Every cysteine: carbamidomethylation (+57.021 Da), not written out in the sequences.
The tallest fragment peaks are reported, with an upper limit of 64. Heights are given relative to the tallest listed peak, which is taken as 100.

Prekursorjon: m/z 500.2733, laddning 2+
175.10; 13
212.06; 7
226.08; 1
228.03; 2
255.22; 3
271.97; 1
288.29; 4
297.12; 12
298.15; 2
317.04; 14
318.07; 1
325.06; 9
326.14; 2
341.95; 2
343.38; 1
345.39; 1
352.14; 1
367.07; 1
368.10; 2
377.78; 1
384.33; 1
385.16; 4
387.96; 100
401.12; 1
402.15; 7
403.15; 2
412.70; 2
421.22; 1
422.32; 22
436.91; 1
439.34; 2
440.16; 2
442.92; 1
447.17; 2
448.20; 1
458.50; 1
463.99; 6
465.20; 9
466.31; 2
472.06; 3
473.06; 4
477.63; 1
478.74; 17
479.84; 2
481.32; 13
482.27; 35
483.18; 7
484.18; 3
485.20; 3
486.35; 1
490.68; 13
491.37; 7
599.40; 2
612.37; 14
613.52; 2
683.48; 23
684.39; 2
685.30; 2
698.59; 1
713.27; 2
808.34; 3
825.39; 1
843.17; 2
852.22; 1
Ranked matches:
1) [+43.0058]-LCAIPNLR, 0.90
Precursor mass error: -1.1 ppm
Bond coverage: 6 of 7
Taxon: Mus musculus
Observed mass: 998.532 Da
Marked peaks:
175.10 → y1
288.29 → y2
317.04 → b2
385.16 → y3-NH3
387.96 → b3
402.15 → y3
403.15 → y3 isotope
422.32 → y7++
481.32 → y4-H2O
482.27 → y4-NH3
491.37 → parent-H2O++
612.37 → y5
613.52 → y5 isotope
683.48 → y6
684.39 → y6 isotope
808.34 → b7-NH3

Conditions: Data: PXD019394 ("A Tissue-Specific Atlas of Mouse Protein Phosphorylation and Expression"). The origin of the sample is Mus musculus. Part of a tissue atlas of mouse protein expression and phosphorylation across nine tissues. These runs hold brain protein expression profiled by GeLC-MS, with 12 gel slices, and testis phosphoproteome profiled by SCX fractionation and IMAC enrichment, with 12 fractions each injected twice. The sample: run type: fraction series; material: testis; extract: phosphopeptides, SCX-IMAC enrichment; fraction: 3. Protein digestion was performed with trypsin. Fragmentation was carried out by CID, with LTQ Orbitrap as the instrument. Expect fragment mass errors of up to 0.5 m/z.